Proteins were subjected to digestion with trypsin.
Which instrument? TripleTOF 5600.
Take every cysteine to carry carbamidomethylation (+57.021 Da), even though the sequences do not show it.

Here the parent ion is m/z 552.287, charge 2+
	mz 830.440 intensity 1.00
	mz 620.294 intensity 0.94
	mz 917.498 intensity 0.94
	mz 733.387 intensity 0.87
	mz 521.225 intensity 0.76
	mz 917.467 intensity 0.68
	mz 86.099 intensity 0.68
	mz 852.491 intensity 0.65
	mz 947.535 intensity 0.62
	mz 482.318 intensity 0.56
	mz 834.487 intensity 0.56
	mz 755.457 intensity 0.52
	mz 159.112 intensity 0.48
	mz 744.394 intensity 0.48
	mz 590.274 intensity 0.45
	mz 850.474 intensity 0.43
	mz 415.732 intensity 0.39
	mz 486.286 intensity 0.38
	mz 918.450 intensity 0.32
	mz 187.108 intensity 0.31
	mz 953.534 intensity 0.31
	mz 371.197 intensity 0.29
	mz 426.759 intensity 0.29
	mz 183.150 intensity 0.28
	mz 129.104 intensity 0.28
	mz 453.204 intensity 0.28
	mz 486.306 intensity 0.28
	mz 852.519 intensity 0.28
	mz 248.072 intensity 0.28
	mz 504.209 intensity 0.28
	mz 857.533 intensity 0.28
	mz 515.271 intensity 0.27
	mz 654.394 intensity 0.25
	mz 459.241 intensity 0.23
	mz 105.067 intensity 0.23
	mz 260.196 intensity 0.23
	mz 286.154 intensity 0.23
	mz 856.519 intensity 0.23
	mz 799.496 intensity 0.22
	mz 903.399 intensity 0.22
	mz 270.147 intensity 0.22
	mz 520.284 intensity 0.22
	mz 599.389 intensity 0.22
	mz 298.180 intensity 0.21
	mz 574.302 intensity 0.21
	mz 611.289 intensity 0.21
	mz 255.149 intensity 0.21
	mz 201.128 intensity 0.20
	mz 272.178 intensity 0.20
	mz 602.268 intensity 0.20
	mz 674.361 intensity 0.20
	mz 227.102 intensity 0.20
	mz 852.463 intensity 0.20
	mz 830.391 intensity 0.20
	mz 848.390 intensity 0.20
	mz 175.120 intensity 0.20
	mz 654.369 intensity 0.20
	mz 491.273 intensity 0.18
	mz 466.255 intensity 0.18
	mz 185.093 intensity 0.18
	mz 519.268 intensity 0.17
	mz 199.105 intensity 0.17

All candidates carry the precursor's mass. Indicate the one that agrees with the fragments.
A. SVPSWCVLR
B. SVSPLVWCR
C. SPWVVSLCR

B: SVSPLVWCR. The counts of b and y ions that match are 6 for A, 9 for B and 2 for C.

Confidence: 0.99
Labelled peaks: Imm-L/I 86.099, a2 159.112, y1 175.120, b2 187.108, internal-SPL 298.180, b4 371.197, y6 2+ 415.732, y7 2+ 459.241, y3-NH3 504.209, y3 521.225, y4 620.294, y5 733.387, y6 830.440, y7 917.467